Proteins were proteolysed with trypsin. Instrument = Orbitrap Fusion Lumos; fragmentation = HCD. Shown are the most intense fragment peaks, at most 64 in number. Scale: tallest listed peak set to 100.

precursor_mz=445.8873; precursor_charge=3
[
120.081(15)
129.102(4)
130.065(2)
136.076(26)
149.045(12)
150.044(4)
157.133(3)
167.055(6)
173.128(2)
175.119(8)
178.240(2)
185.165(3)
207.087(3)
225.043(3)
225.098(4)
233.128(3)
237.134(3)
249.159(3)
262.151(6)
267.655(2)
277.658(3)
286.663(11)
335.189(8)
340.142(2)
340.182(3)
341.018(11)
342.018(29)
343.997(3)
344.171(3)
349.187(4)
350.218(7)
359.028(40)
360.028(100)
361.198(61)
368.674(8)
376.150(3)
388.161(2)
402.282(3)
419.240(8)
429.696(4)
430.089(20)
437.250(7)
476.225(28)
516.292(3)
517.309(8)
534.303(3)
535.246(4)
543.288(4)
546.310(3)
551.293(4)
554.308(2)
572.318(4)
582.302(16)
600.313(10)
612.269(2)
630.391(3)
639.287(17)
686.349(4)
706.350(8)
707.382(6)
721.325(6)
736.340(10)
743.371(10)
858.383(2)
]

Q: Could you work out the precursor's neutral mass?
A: The neutral mass is 1334.640 Da, from (m/z − 1.00728) × 3.

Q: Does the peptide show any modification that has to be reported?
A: The answer is no.

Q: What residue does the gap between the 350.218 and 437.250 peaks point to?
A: Delta = 87.032; match: serine (S) (residue mass 87.032).

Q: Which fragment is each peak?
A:
136.08,immonium Y
175.12,y1
185.17,a2
340.18,b6-H2O²⁺
344.17,y2-NH3
349.19,b6²⁺
350.22,b3
361.20,y2
368.67,y5²⁺
376.15,internal PYD
388.16,internal HSY
419.24,b4-H2O
437.25,b4
476.23,y3
572.32,a5
582.30,b5-H2O
600.31,b5
639.29,y4
736.34,y5

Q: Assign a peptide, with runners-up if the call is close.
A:
  LVHSYPYDWR (0.99)

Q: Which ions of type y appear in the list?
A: y1, y2, y3, y4 and y5.

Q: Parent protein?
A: Isoleucine--tRNA ligase, mitochondrial (IARS2, Q9NSE4), residues 459 to 468.